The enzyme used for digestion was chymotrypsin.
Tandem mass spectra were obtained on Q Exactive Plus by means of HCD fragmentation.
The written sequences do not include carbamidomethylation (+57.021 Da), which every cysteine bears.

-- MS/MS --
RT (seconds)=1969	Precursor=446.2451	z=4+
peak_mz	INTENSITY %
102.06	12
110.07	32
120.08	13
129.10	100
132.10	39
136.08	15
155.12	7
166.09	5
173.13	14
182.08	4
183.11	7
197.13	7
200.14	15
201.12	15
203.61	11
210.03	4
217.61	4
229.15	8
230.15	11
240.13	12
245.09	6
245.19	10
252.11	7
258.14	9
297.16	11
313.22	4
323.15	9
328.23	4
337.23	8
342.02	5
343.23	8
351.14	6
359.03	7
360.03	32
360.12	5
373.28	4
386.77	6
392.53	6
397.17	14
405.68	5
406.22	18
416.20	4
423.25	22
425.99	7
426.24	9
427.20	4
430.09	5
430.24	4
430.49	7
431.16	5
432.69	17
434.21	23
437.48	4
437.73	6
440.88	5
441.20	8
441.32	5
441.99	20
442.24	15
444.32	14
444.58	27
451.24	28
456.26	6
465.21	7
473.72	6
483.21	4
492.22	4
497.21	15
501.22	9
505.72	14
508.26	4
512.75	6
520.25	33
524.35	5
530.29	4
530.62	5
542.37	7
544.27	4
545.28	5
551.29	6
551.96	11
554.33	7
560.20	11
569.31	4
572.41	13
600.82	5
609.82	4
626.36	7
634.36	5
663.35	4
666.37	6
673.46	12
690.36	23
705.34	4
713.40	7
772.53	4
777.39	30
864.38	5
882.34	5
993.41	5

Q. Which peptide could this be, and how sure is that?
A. KANHPM[+15.9949]DAEVTKAKLL (prob. 99%)

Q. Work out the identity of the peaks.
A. Imm-E = 102.06 | Imm-H = 110.07 | y1 = 132.10 | b2-17 = 183.11 | b2 = 200.14 | b4-17^2 = 217.61 | y2 = 245.19 | b3-17 = 297.16 | internal-AKL = 313.22 | internal-ANH = 323.15 | y6-18^2 = 328.23 | y6^2 = 337.23 | internal-PM[+15.9949]D = 360.12 | y3 = 373.28 | y7^2 = 386.77 | b7-17^2 = 397.17 | b7^2 = 405.68 | a4 = 423.25 | prec-64^4 = 430.24 | internal-PM[+15.9949]DA = 431.16 | b8-17^2 = 432.69 | b4-17 = 434.21 | b8^2 = 441.20 | internal-KAKL = 441.32 | prec-17^4 = 441.99 | prec-17^4 13C = 442.24 | y4 = 444.32 | y12^3 = 444.58 | b4 = 451.24 | b9-17^2 = 497.21 | b9^2 = 505.72 | b5-18 = 530.29 | y15^3 = 551.96 | internal-PM[+15.9949]DAE = 560.20 | y5 = 572.41 | y12-64^2 = 634.36 | y12^2 = 666.37 | y6 = 673.46 | b13^2 = 705.34 | y7 = 772.53 | b9-17 = 993.41

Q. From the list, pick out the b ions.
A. b2, b4, b7, b8, b9 and b13.

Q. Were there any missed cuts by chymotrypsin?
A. 1 missed: after L15.

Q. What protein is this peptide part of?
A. AP-2 complex subunit alpha-1 (AP2A1, O95782), residues 894 to 909.